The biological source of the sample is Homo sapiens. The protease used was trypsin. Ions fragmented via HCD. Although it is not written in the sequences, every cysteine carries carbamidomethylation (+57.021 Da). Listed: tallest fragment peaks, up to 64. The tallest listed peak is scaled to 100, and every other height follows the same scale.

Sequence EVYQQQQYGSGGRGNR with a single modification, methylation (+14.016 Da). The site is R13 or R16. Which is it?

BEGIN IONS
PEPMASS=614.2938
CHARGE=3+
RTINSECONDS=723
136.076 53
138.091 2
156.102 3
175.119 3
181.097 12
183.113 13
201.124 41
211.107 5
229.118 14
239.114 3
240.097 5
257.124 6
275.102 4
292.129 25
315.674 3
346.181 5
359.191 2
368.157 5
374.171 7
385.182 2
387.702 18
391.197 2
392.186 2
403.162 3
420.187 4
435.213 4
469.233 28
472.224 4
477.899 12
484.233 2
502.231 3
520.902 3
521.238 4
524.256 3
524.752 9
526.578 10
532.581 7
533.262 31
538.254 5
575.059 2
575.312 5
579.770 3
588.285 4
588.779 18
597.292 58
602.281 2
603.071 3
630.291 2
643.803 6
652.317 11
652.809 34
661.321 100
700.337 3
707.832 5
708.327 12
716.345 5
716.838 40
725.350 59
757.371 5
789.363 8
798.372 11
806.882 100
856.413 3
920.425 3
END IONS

The modification is placed on R13, which gives EVYQQQQYGSGGR[Methyl]GNR. With the modification on R13 there is a fit to y1 at 175.119 and y3 at 346.181; with it on R16 there is not.

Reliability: 0.99
Fragment assignments: 136.076 imm Y | 175.119 y1 | 201.124 a2 | 211.107 b2-H2O | 229.118 b2 | 257.124 QQ internal | 292.129 YQ internal | 315.674 y6^2 | 346.181 y3 | 359.191 y7^2 | 374.171 b3-H2O | 385.182 QQQ internal | 387.702 y8^2 | 391.197 VYQ internal | 392.186 b3 | 420.187 YQQ internal | 469.233 y9^2 | 502.231 b4-H2O | 524.256 y10-H2O^2 | 524.752 y10-NH3^2 | 533.262 y10^2 | 538.254 y14^3 | 588.285 y11-H2O^2 | 588.779 y11-NH3^2 | 597.292 y11^2 | 630.291 b5-H2O | 652.317 y12-H2O^2 | 652.809 y12-NH3^2 | 661.321 y12^2 | 716.345 y13-H2O^2 | 716.838 y13-NH3^2 | 725.350 y13^2 | 757.371 y8-NH3 | 798.372 y14-NH3^2 | 806.882 y14^2 | 856.413 y15^2 | 920.425 y9-NH3